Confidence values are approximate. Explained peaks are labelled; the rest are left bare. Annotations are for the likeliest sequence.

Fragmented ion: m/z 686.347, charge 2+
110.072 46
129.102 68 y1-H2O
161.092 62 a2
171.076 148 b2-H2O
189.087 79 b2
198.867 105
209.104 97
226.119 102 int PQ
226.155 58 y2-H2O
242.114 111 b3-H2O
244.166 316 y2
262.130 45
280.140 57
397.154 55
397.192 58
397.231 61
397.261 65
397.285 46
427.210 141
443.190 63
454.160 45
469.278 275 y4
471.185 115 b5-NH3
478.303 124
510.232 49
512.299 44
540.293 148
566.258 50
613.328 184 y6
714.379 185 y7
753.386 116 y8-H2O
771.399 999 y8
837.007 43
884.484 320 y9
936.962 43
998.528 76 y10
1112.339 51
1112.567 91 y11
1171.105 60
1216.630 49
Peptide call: TSANNLGTGSPQPK
P(correct): 99%
Lower-ranked matches: none found
Explained intensity: 68%
Bonds covered: 9 of 13
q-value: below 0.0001
Observed mass: 1370.679 Da

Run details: The sample originates from Schistosoma mansoni. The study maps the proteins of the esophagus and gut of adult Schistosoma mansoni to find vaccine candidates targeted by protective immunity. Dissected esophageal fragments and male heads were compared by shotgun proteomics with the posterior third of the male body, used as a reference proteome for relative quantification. Experimental condition: material: esophageal fragment; time: adult, 45 days after mouse infection. The proteins had been digested by trypsin.